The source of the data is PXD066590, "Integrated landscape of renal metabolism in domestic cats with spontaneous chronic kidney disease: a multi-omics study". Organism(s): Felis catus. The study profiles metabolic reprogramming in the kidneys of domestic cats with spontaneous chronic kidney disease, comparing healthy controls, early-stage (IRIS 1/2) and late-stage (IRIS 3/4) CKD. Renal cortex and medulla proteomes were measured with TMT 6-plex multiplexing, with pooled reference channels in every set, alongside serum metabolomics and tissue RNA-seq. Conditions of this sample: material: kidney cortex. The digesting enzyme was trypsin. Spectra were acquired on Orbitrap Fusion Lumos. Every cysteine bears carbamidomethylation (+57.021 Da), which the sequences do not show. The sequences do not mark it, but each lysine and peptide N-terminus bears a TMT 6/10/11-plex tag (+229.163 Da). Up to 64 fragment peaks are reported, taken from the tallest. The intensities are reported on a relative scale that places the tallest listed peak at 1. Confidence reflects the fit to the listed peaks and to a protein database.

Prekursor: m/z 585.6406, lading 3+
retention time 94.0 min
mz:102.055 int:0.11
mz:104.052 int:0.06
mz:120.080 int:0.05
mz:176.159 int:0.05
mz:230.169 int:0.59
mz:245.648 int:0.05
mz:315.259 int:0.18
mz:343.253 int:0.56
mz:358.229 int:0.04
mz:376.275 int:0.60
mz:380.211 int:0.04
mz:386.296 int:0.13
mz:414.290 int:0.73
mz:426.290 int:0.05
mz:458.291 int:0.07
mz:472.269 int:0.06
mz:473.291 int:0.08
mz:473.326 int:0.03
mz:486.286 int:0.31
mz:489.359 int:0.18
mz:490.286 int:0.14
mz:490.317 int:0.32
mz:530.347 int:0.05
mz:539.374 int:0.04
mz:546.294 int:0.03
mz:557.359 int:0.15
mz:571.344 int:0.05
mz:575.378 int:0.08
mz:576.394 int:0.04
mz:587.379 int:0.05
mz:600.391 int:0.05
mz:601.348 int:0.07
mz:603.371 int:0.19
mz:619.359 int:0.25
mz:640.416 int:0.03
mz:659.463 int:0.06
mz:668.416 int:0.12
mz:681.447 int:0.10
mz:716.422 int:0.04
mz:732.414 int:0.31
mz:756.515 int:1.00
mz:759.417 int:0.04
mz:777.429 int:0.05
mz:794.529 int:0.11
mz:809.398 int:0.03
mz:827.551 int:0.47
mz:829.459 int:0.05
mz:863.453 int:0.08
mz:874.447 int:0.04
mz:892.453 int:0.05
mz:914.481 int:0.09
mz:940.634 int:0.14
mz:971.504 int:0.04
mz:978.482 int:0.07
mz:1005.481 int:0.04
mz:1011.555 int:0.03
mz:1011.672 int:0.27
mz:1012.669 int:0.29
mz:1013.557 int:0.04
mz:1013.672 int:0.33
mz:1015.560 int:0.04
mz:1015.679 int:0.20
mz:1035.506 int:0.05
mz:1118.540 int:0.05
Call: LM(ox)IEMDGTENK
Est. probability: 99%
Alternative assignments: none in contention
Elemental formula: C68[13C]8H129N15[15N]2O25S2 | Intensity explained: 45% | Backbone bonds with an ion: 10 of 10 | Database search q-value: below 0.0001 | Source protein: phosphopyruvate hydratase (ENO1, A0ABI8AHC4) | Protein positions: 93-103 | Observed mass: 1753.900 Da | Order taken from the database: none
Fragment ions: y1 (376.275); y2 (490.317); y3 (619.359); y5 (777.429); y6 (892.453); b1 (343.253); b2 (490.286); b3 (603.371); b4 (732.414); b5 (863.453); b6 (978.482); b7 (1035.506); y2-NH3 (473.291); y3-H2O (601.348); y5-H2O (759.417); y5-H2O++ (380.211); y6-H2O (874.447); y7-H2O (1005.481); b2-CH4SO (426.290); b3-CH4SO (539.374); b4-CH4SO (668.416); b6-CH4SO (914.481); b7-CH4SO (971.504); b8-H2O (1118.540); a1 (315.259); a3 (575.378); Imm-E (102.055); Imm-M (104.052); whole tag (230.169)